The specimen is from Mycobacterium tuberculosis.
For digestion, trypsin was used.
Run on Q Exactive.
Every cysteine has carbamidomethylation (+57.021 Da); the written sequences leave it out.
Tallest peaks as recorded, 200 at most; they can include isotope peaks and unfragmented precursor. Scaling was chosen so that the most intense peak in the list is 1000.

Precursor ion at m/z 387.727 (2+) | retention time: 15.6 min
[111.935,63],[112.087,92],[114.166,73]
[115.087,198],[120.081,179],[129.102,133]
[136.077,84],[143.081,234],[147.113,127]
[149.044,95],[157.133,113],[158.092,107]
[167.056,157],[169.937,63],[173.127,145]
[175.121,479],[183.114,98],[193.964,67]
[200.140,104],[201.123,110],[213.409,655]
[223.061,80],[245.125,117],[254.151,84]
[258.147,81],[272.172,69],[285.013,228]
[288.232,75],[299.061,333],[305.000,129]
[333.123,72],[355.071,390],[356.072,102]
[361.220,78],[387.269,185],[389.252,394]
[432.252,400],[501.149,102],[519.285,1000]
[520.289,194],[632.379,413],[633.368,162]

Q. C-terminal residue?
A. R, that is, arginine.

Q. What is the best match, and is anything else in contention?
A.
1. AALSAVSR	99%

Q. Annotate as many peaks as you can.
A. 175.121 -> y1 | 361.220 -> y3 | 432.252 -> y4 | 519.285 -> y5 | 632.379 -> y6 | 143.081 -> b2 | 158.092 -> y1-17 | 245.125 -> y2-17 | 115.087 -> a2 | 173.127 -> int. LS-28 | 183.114 -> int. LS-18 | 201.123 -> int. LS | 258.147 -> int. SAV | 112.087 -> imm. R-17 | 520.289 -> y5 13C

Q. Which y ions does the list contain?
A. y1, y3, y4, y5 and y6.

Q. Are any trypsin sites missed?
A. Zero.

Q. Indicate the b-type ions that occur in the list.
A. b2.

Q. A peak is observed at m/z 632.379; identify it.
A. The signal at m/z 632.379 corresponds to y6, namely the last 6 residues (LSAVSR), charge 1+.